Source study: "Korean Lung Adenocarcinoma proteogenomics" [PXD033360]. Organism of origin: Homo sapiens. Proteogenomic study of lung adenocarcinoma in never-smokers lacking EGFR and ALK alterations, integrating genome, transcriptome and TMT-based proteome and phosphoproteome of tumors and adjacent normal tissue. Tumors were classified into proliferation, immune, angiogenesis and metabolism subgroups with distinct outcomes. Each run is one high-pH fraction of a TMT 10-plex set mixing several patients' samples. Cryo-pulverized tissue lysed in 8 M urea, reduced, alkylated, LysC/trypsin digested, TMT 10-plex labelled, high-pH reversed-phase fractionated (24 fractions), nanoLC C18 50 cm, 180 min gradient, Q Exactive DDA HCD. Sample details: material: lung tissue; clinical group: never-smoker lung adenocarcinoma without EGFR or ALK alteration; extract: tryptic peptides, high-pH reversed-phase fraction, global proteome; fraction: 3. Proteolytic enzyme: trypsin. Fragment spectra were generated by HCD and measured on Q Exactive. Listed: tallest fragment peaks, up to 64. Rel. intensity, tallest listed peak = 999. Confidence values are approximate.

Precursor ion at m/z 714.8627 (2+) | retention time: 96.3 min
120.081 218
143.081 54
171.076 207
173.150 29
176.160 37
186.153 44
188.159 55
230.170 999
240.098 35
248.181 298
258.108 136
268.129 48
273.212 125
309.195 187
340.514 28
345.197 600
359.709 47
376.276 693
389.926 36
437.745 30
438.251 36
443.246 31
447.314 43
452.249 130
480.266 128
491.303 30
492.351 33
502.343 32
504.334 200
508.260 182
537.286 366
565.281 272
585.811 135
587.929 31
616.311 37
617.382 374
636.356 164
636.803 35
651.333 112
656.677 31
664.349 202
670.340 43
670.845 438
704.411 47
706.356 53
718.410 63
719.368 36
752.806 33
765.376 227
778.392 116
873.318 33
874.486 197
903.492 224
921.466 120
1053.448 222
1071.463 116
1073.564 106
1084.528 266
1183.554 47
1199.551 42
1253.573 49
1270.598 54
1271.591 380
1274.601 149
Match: (+229.16)-DYGVNC(+57.02)DK(+229.16)
Confidence: very high
Modified residues: a TMT 6/10/11-plex tag on the N-terminus, carbamidomethylation on C6 and a TMT 6/10/11-plex tag on K8
Formula: C55[13C]8H99N13[15N]2O20S
Calculated monoisotopic mass: 1427.7121 Da
Cleavages seen: 7 of 7
Protein: Transcription elongation factor A protein 3 (TCEA3, O75764)
Position in protein: 207-214
Precursor neutral mass: 1427.711 Da
Residues the ladder does not order: none
Ion assignments: 376.276: y(1); 491.303: y(2); 651.333: y(3); 765.376: y(4); 921.466: y(6); 1084.528: y(7); 345.197: b(1); 508.260: b(2); 565.281: b(3); 664.349: b(4); 778.392: b(5); 1053.448: b(7); 480.266: a(2); 537.286: a(3); 636.356: a(4); 706.356: prec-NH3^2; 230.170: whole tag